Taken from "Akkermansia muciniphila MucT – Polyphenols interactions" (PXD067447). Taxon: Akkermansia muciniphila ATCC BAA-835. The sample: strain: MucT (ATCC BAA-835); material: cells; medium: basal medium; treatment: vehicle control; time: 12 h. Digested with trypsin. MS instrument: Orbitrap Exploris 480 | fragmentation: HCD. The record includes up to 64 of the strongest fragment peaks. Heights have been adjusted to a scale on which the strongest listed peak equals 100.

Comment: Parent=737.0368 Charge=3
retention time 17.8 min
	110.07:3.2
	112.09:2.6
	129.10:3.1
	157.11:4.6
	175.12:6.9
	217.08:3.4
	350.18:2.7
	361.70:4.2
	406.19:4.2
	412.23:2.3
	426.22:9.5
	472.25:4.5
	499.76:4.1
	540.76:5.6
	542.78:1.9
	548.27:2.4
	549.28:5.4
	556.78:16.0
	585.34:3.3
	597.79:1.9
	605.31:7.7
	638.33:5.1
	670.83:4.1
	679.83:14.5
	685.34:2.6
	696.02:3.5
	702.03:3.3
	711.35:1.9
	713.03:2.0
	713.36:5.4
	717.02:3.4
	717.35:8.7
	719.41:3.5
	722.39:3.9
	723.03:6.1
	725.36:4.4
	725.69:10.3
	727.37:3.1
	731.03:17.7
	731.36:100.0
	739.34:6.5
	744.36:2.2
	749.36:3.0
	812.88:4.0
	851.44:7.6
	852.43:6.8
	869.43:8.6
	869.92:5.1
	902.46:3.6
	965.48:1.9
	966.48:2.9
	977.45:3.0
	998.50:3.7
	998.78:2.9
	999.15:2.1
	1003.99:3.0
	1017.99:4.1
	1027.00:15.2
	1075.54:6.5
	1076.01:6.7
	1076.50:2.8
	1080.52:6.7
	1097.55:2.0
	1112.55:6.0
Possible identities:
#1 RVSELHEFNPMLGHRGC[Propionamide]R (70%)
Fragment ions:
ion	m/z
imm. H	110.07
imm. R-NH3	112.09
y1-H2O	157.11
y1	175.12
internal-SE	217.08
y5²⁺	350.18
b6²⁺	361.70
y3	406.19
b7²⁺	426.22
b4	472.25
b8²⁺	499.76
y9-NH3²⁺	540.76
b9-NH3²⁺	548.27
y9²⁺	549.28
b9²⁺	556.78
b5	585.34
y10-NH3²⁺	597.79
b10²⁺	605.31
b11²⁺	670.83
y11²⁺	679.83
b12²⁺	727.37
prec-H2O³⁺	731.03
prec-NH3³⁺	731.36
y6-NH3	739.34
y12²⁺	744.36
y13²⁺	812.88
b7	851.44
y7-NH3	852.43
y14²⁺	869.43
b15²⁺	902.46
y16²⁺	977.45
b8	998.50
b17²⁺	1017.99
y17²⁺	1027.00
y9-NH3	1080.52
y9	1097.55
b9	1112.55